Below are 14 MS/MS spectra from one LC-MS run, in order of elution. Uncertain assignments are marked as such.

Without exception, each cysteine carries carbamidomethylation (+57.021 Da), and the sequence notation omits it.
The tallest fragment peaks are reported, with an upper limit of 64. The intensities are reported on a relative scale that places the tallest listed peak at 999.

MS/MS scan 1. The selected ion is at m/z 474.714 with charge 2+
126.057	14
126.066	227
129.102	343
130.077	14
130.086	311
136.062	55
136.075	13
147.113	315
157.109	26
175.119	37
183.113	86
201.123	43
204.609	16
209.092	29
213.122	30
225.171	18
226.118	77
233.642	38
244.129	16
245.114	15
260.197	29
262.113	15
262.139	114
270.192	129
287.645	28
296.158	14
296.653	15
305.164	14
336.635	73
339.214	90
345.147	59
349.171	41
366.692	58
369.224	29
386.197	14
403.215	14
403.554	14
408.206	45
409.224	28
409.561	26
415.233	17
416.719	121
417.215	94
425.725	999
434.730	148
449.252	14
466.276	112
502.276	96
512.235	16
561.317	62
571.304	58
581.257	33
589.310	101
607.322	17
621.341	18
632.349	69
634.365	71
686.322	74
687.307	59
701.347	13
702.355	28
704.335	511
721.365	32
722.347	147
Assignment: RLS(ph)YSDK, near certain, 99%
Intensity explained: 57%; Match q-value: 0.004; Organism: Homo sapiens
Annotated peaks: prec-H3PO4++ at 425.725, b6-H3PO4 at 704.335, y1-H2O at 129.102, y1 at 147.113, y1-NH3 at 130.086, b2 at 270.192, y2 at 262.139, b5-H3PO4 at 589.310, b4-H3PO4 at 502.276, b3-H3PO4 at 339.214, y3 at 349.171, y5-H3PO4 at 581.257, y4 at 512.235, y2-H2O at 244.129, y2-NH3 at 245.114, imm. Y at 136.075

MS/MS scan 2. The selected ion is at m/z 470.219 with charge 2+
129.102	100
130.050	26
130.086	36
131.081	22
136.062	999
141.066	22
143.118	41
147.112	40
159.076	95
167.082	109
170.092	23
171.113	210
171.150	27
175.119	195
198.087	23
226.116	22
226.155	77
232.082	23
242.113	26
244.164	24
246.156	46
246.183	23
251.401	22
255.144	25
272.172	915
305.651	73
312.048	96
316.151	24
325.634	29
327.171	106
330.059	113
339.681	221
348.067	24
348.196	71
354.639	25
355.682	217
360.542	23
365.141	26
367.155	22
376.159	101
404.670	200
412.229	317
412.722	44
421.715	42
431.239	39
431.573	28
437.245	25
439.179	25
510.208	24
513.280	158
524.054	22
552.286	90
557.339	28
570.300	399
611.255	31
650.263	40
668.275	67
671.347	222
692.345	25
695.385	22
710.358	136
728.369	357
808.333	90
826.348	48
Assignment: LGTGTAS(ph)PR, near certain, 99%
Intensity explained: 52%; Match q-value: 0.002; Organism: Homo sapiens
Annotated peaks: y2 at 272.172, y6-H3PO4 at 570.300, y8-H3PO4 at 728.369, y4-H3PO4 at 412.229, y7-H3PO4 at 671.347, b2 at 171.113, y8-H2O++ at 404.670, y1 at 175.119, y5-H3PO4 at 513.280, y7-H2O++ at 376.159, int. GT at 159.076, y8-H2O at 808.333, y8 at 826.348, a2 at 143.118, y5 at 611.255, y6-H2O++ at 325.634, y2-NH3 at 255.144, y4 at 510.208, a3 at 244.164, int. GT-CO at 131.081, int. GT-H2O at 141.066

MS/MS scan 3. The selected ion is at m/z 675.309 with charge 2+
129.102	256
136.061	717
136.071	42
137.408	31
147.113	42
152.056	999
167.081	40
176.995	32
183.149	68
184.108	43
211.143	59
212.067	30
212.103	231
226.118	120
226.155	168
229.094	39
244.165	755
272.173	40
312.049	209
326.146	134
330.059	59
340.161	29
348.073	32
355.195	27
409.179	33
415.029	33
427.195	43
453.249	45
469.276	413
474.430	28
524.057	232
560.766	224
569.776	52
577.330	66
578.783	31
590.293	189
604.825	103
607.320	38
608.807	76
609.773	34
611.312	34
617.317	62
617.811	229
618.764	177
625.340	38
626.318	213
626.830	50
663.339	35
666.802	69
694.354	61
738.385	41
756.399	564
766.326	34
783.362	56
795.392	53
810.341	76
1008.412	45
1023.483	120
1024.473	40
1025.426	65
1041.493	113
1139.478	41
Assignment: LPNNTSSS(ph)PQPK, toss-up, 45% / LPNNTS(ph)SSPQPK, long shot, 30% / LPNNTSS(ph)SPQPK, long shot, 25%
Organism: Homo sapiens
Annotated peaks (first sequence): y2 at 244.165, y4 at 469.276, y1-H2O at 129.102, prec-H3PO4++ at 626.318, y11++ at 618.764, y2-H2O at 226.155, int. PNN at 326.146, y10-H3PO4 at 1041.493, y7 at 810.341, prec-NH3++ at 666.802, a2 at 183.149, y9 at 1025.426, b2 at 211.143, b8-H3PO4 at 783.362, y11-H3PO4++ at 569.776, y9-NH3 at 1008.412, int. PNNT at 427.195, y1 at 147.113, y10 at 1139.478, y3-NH3 at 355.195

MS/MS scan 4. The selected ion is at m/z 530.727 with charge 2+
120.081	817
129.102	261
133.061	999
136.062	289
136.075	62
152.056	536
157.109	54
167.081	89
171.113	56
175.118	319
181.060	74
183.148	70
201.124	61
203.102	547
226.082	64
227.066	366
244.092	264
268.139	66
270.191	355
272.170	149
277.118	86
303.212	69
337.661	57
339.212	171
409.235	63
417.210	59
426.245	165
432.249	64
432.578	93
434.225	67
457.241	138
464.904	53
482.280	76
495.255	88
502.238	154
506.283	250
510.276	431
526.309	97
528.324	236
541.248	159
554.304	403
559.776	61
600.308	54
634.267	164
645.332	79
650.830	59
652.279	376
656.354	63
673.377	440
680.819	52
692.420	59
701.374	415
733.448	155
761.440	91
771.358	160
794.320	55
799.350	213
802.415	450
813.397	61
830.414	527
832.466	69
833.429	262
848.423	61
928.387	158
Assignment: RLS(ph)SQFEN, very likely, 90% / RLSS(ph)QFEN, long shot, 10%
Intensity explained: 41%; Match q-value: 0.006; Organism: Homo sapiens
Annotated peaks (first sequence): y1 at 133.061, imm. F at 120.081, b7-H3PO4 at 830.414, b6-H3PO4 at 701.374, b5-H3PO4 at 554.304, b5 at 652.279, b2 at 270.191, y2-H2O at 244.092, b6 at 799.350, b3-H3PO4 at 339.212, b4-H3PO4 at 426.245, b5-H2O at 634.267, b7 at 928.387, int. FE at 277.118

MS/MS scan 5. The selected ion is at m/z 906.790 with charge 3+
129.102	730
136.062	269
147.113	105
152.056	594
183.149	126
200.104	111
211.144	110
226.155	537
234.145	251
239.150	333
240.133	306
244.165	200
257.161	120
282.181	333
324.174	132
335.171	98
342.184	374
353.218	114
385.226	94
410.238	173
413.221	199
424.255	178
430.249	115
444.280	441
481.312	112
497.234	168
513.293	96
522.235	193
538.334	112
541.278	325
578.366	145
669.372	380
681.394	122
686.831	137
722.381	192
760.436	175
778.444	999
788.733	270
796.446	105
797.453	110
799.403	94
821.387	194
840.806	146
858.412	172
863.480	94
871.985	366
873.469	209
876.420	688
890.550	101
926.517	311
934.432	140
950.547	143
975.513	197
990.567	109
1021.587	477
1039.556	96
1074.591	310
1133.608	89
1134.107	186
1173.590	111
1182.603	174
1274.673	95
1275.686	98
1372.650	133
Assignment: MPLAQKPALAPKPTSQT(ph)PPAS(ph)PLSK with an M+2 precursor, likely, 80% / MPLAQKPALAPKPTS(ph)QTPPAS(ph)PLSK with an M+2 precursor, long shot, 15%
Organism: Homo sapiens
Annotated peaks (first sequence): y8-H3PO4 at 778.444, y1-H2O at 129.102, y8 at 876.420, int. KP at 226.155, b10 at 1021.587, y4 at 444.280, b6 at 669.372, b3 at 342.184, b17-H3PO4++ at 871.985, int. PLA at 282.181, b5 at 541.278, y2 at 234.145, prec-H3PO4+++ at 873.469, b4 at 413.221, y19-H3PO4++ at 975.513, int. PKPT at 424.255, int. PLAQ at 410.238, y8-H2O at 858.412, int. PALAPK at 578.366, b9 at 950.547, y13-H3PO4++ at 686.831, y13-H3PO4 at 1372.650, b3-H2O at 324.174, int. PL-CO at 183.149, y7-H3PO4 at 681.394, int. QK at 257.161, int. PALA at 353.218, int. PLAQK at 538.334, int. AQ at 200.104, int. PL at 211.144, y1 at 147.113, y20-H3PO4++ at 1039.556, y15-H3PO4++ at 799.403, a4 at 385.226

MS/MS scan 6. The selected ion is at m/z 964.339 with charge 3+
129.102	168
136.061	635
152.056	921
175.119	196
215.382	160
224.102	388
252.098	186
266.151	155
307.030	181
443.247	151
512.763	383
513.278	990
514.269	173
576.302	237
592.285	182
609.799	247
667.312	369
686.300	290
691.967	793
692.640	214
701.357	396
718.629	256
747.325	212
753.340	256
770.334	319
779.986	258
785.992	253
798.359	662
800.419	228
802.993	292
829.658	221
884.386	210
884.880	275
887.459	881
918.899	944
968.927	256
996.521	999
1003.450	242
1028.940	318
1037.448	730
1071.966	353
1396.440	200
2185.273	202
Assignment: ATS(ph)PS(ph)S(ph)SVS(ph)GDFDDGHHSVSTPGPSR, long shot, 35% / AT(ph)S(ph)PSS(ph)SVS(ph)GDFDDGHHSVSTPGPSR, long shot, 25% / AT(ph)S(ph)PS(ph)SSVS(ph)GDFDDGHHSVSTPGPSR, long shot, 20% / AT(ph)SPS(ph)S(ph)SVS(ph)GDFDDGHHSVSTPGPSR, long shot, 5%
Organism: Homo sapiens
Annotated peaks (first sequence): y5 at 513.278, y18-H3PO4++ at 918.899, y9 at 887.459, y15++ at 798.359, y7 at 701.357, y10++ at 512.763, y13++ at 667.312, y17++ isotope at 884.880, y12++ at 609.799, y8 at 800.419, y17++ at 884.386, y1 at 175.119

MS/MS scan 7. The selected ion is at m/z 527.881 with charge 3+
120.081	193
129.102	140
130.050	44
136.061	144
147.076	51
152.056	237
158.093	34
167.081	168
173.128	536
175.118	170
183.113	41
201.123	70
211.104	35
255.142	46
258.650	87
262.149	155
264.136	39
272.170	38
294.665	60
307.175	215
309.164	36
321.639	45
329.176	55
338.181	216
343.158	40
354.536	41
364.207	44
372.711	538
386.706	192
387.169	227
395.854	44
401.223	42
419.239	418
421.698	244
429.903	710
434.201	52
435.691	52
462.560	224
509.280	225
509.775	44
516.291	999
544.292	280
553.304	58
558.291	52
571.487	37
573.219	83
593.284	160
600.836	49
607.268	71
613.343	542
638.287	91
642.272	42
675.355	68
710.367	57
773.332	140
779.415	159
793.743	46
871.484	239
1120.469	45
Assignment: SLS(ph)RT(ph)PS(ph)PPPFR, very likely, 85% / S(ph)LSRT(ph)PS(ph)PPPFR, long shot, 5%
Intensity explained: 38%; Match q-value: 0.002; Organism: Homo sapiens
Annotated peaks (first sequence): y4 at 516.291, y5 at 613.343, a2 at 173.128, y3 at 419.239, y5++ at 307.175, imm. F at 120.081, y1 at 175.118, y7-H3PO4 at 779.415, y4++ at 258.650, b2 at 201.123, y10-H3PO4++ at 642.272, b2-H2O at 183.113, y1-NH3 at 158.093

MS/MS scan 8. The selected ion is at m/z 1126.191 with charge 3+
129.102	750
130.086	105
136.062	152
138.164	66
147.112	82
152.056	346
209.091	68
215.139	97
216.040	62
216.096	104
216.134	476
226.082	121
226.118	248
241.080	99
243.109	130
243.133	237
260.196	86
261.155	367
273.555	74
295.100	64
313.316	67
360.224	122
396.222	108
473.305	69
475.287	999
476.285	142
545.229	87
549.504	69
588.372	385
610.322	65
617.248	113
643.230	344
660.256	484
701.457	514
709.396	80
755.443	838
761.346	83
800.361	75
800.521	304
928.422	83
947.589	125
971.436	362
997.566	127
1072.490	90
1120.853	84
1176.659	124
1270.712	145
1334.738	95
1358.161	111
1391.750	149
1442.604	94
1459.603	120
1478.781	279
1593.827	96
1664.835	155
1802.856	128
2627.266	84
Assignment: LESKPSNGDS(ph)SSINQSADSGGTDNFVLISQLK with an M+1 precursor, long shot, 25% / LESKPSNGDSS(ph)SINQSADSGGTDNFVLISQLK with an M+1 precursor, long shot, 20% / LESKPSNGDSSS(ph)INQSADSGGTDNFVLISQLK with an M+1 precursor, long shot, 20% / LESKPS(ph)NGDSSSINQSADSGGTDNFVLISQLK with an M+1 precursor, long shot, 10%
Annotated peaks (first sequence): y4 at 475.287, y1-H2O at 129.102, y6 at 701.457, y5 at 588.372, y7 at 800.521, y14 at 1478.781, b2 at 243.133, y16 at 1664.835, y13 at 1391.750, y8 at 947.589, y10 at 1176.659, y1-NH3 at 130.086, int. GGT at 216.096, a2 at 215.139, y15 at 1593.827, y12 at 1334.738, y2 at 260.196, b9 at 928.422, y1 at 147.112

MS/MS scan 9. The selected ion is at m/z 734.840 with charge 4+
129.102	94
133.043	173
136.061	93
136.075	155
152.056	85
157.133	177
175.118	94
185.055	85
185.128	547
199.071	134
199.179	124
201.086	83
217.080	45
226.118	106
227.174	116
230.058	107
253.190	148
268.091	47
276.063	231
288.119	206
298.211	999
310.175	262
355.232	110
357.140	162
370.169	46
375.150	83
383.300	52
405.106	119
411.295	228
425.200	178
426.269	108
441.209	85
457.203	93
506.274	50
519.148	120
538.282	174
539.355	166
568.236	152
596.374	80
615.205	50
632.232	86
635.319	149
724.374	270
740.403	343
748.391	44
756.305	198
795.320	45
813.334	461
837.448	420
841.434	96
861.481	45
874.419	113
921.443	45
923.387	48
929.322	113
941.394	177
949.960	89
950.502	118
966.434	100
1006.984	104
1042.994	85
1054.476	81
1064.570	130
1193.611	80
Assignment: DKQS(ph)PSQANGCSDHRPIDILEMLSR with an M+2 precursor, likely, 80% / DKQSPS(ph)QANGCSDHRPIDILEMLSR with an M+2 precursor, long shot, 5%
Organism: Homo sapiens
Annotated peaks (first sequence): y12++ at 740.403, imm. C(cam) at 133.043, y5 at 635.319, b2-H2O at 226.118, y17++ at 1006.984, y14++ at 841.434, y1 at 175.118, y16++ at 949.960, b4-H3PO4 at 441.209, y4 at 506.274, y15++ at 921.443, y7 at 861.481, y6 at 748.391

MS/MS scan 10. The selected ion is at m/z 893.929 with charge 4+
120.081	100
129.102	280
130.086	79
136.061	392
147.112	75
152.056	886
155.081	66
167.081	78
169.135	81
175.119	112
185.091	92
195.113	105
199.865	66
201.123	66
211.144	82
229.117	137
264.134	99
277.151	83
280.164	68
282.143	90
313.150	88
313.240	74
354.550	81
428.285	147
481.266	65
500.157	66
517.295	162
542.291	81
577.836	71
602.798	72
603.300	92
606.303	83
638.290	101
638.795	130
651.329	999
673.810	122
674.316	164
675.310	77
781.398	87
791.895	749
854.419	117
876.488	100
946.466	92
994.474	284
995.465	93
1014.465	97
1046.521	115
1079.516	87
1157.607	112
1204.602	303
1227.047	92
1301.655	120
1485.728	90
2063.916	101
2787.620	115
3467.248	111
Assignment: LPS(ph)KPKS(ph)PLQQEPSQPSPPSPPICMMNALVR with an M+1 precursor, toss-up, 55% / LPSKPKS(ph)PLQQEPS(ph)QPSPPSPPICMMNALVR with an M+1 precursor, long shot, 20% / LPS(ph)KPKSPLQQEPS(ph)QPSPPSPPICMMNALVR with an M+1 precursor, long shot, 10%
Organism: Homo sapiens
Annotated peaks (first sequence): y11++ at 651.329, y14++ at 791.895, y10 at 1204.602, y8 at 994.474, b11-NH3++ at 674.316, b11-H2O++ at 673.810, y11 at 1301.655, b15-H3PO4++ at 854.419, y1 at 175.119, int. PP at 195.113, int. PSP-H2O at 264.134, b17++ at 995.465, b5 at 603.300, int. PS at 185.091, b17-H3PO4++ at 946.466, y13 at 1485.728, int. PSP at 282.143, int. PSQ at 313.150, b2 at 211.144, int. PS-H2O at 167.081, y10++ at 602.798, b3-H3PO4 at 280.164

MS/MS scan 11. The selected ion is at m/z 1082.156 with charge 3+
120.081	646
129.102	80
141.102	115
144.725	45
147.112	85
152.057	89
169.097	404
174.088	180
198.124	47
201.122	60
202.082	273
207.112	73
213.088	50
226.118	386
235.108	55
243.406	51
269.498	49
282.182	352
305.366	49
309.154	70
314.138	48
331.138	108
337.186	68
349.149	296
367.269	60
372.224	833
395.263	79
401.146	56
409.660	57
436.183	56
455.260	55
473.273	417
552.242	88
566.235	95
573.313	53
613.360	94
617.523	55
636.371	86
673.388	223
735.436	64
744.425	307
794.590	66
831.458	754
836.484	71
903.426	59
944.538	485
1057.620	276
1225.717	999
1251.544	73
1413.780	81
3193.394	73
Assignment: NSFSFS(ph)DEKLNS(ph)PTDSTPALLSATVTPQK with an M+2 precursor, toss-up, 60% / NSFSFSDEKLNS(ph)PTDST(ph)PALLSATVTPQK with an M+2 precursor, long shot, 10% / NSFSFSDEKLNS(ph)PT(ph)DSTPALLSATVTPQK with an M+2 precursor, long shot, 5% / NSFSFSDEKLNS(ph)PTDS(ph)TPALLSATVTPQK with an M+2 precursor, long shot, 5%
Annotated peaks (first sequence): y12 at 1225.717, y3 at 372.224, y8 at 831.458, imm. F at 120.081, y9 at 944.538, y4 at 473.273, int. PA at 169.097, int. PQ at 226.118, int. PAL at 282.182, y7 at 744.425, b3 at 349.149, y10 at 1057.620, b2 at 202.082, y6 at 673.388, a2 at 174.088, int. PA-CO at 141.102, b3-H2O at 331.138, y12++ at 613.360, y1 at 147.112, y14 at 1413.780, y1-H2O at 129.102, int. PALL at 395.263, int. SF-CO at 207.112, int. LS at 201.122, b4 at 436.183, y4-H2O at 455.260, int. SF at 235.108, int. PQ-CO at 198.124

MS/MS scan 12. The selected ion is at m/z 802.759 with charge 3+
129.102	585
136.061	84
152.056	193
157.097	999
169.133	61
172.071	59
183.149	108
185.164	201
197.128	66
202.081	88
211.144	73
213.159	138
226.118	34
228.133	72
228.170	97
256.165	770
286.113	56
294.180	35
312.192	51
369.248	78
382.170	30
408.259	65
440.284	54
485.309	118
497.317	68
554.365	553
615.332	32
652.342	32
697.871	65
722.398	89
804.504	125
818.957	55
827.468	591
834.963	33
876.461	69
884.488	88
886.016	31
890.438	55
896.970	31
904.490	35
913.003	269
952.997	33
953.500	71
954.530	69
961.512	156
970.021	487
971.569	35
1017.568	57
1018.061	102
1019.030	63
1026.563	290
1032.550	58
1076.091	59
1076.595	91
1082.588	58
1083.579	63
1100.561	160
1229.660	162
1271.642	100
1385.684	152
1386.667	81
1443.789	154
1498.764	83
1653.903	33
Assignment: not identified

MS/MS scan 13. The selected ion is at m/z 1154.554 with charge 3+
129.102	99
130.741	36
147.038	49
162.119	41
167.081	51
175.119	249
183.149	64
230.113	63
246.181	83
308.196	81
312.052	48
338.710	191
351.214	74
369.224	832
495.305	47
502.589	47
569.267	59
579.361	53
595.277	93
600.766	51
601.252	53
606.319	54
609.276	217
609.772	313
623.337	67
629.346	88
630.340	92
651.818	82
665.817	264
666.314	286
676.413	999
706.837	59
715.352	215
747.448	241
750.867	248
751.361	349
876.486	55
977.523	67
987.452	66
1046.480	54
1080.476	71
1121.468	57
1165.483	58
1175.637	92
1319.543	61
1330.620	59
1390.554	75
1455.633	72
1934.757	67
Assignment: LSYGAFTNQIFVSTSTDSPTS(ph)PTTEAPPLPPR with an M+2 precursor, long shot, 30% / LSYGAFTNQIFVSTSTDS(ph)PTSPTTEAPPLPPR with an M+2 precursor, long shot, 20% / LS(ph)YGAFTNQIFVSTSTDSPTSPTTEAPPLPPR with an M+2 precursor, long shot, 15% / LSYGAFT(ph)NQIFVSTSTDSPTSPTTEAPPLPPR with an M+2 precursor, long shot, 5%
Annotated peaks (first sequence): y6 at 676.413, y3 at 369.224, y1 at 175.119, y7 at 747.448, y6++ at 338.710, y11 at 1175.637, int. PPL at 308.196, y3-H2O at 351.214, y8 at 876.486, y5 at 579.361

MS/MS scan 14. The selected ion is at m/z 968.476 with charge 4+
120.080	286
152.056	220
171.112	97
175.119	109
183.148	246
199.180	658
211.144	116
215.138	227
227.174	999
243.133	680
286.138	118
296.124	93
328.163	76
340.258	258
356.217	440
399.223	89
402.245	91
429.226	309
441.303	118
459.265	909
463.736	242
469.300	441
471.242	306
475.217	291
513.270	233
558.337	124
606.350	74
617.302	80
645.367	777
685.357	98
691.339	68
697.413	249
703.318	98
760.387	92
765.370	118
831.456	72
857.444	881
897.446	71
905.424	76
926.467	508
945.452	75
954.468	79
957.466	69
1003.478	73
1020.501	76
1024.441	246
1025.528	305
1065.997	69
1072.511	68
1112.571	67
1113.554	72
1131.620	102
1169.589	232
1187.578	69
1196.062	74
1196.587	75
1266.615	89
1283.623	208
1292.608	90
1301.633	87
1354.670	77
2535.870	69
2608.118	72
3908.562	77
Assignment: LILELDPTFEPIPTHMNALGSQANGSVS(ph)PDSVGGGLR with an M+1 precursor, near certain, 99%
Intensity explained: 82%; Organism: Homo sapiens
Annotated peaks: b2 at 227.174, y5 at 459.265, y9 at 857.444, y7 at 645.367, int. LE at 243.133, a2 at 199.180, y10-H3PO4 at 926.467, b4 at 469.300, int. ILE at 356.217, y9++ at 429.226, int. LELD at 471.242, y11-H3PO4 at 1025.528, int. PTFE at 475.217, imm. F at 120.080, b3 at 340.258, b6 at 697.413, y10 at 1024.441, int. PI-CO at 183.148, y10-H3PO4++ at 463.736, y11-H3PO4++ at 513.270, y13-H3PO4 at 1169.589, int. LE-CO at 215.138, y14-H3PO4 at 1283.623, y6 at 558.337, a4 at 441.303, int. PI at 211.144, y1 at 175.119, int. PTFEPI at 685.357, int. LG at 171.112, y8 at 760.387, y4 at 402.245, y26-H2O++ at 1292.608, y15-H3PO4 at 1354.670, y25-H3PO4++ at 1196.062, y12-H3PO4 at 1112.571

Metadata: Derived from Homo sapiens. Sample conditions: material: cancer cell line. Digestion enzyme: trypsin. The instrument was Q Exactive Plus, and the fragmentation method was HCD.